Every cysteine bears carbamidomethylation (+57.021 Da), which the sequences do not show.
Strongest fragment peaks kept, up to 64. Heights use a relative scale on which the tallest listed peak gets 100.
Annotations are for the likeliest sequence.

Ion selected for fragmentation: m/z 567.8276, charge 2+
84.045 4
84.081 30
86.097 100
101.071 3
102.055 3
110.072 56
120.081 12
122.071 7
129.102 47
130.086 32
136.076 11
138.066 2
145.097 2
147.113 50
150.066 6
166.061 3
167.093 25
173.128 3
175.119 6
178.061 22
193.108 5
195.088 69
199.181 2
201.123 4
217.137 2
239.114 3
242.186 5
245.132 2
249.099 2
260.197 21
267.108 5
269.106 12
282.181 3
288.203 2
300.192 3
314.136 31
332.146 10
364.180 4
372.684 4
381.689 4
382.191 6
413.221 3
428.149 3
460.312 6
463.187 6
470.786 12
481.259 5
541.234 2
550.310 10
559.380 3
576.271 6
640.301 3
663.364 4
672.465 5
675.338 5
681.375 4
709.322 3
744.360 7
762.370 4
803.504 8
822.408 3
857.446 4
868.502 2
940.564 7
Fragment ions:
147.113	y1
260.197	y2
460.312	y4
559.380	y5
672.465	y6
803.504	y7
940.564	y8
470.786	y8(2+)
195.088	b2
332.146	b3
463.187	b4
576.271	b5
675.338	b6
762.370	b7
381.689	b7(2+)
129.102	y1-H2O
130.086	y1-NH3
242.186	y2-H2O
314.136	b3-H2O
744.360	b7-H2O
372.684	b7-H2O(2+)
857.446	b8-H2O
167.093	a2
173.128	internal SI-CO
201.123	internal SI
217.137	internal ML-CO
245.132	internal ML
269.106	internal HM
282.181	internal LVS-H2O
300.192	internal LVS
382.191	internal HML
481.259	internal HMLV
84.081	immonium K-NH3
86.097	immonium L/I
110.072	immonium H
Best hit: GHHMLVSIIK
Confidence: confident, 99%
Modified residues: none | Formula: C51H87N15O12S | Theoretical neutral mass: 1133.6379 Da | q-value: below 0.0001 | Species: Aliivibrio salmonicida | Observed mass: 1133.641 Da | Stretches of unproven order: G1-H2

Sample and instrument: Sample: Aliivibrio salmonicida LFI1238. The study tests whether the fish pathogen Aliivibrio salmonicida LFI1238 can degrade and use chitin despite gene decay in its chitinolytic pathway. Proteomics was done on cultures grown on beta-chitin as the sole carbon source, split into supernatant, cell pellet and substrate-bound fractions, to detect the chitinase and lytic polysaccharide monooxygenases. Experimental condition: strain: LFI1238; medium: minimal medium with 1% beta-chitin as sole carbon source; time: mid-exponential phase. The proteins had been digested by trypsin. Acquisition details: instrument Q Exactive, fragmentation HCD.